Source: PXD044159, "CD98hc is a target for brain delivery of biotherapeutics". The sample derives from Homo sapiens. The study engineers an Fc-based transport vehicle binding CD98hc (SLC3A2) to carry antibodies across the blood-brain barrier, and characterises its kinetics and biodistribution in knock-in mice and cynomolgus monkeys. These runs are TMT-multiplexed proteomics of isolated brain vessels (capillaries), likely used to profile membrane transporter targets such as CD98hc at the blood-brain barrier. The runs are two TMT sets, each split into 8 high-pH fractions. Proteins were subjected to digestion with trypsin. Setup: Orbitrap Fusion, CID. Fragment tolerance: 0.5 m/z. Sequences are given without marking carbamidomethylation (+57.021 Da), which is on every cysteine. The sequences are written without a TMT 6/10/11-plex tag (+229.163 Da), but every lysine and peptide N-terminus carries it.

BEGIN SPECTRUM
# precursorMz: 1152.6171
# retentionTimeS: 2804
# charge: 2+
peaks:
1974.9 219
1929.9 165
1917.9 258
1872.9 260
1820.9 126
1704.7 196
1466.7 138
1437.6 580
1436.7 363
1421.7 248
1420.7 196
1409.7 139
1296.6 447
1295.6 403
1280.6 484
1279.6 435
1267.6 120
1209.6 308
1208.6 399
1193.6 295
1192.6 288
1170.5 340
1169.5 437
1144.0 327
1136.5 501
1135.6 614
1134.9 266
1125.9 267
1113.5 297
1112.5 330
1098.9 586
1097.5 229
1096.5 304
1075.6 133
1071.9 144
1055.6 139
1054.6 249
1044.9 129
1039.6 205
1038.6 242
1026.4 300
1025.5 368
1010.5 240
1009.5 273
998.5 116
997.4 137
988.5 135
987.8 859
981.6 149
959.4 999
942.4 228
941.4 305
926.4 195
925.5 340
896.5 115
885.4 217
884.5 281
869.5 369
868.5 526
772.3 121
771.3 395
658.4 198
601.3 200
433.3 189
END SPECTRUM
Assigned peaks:
y2	433.3
y4	601.3
y5	658.4
y6	771.3
y7	868.5
y8	925.5
y9	1038.6
y10	1135.6
y11	1192.6
y12	1279.6
y19 2+	959.4
y20 2+	987.8
b9	1025.5
b10	1112.5
b11	1169.5
b14	1436.7
a8	884.5
a9	997.4
y6 isotope	772.3
y7 isotope	869.5
y8 isotope	926.4
b9 isotope	1026.4
y10 isotope	1136.5
b11 isotope	1170.5
Leading candidate: TGPP(+15.99)GP(+15.99)SGISGPP(+15.99)GPP(+15.99)GPAGK (0.25); else TGP(+15.99)P(+15.99)GPSGISGPP(+15.99)GPP(+15.99)GPAGK (0.20); else TGPP(+15.99)GPSGISGP(+15.99)P(+15.99)GPP(+15.99)GPAGK (0.10)
Same sequence; the site is what is uncertain.
Neutral mass: 2303.220 Da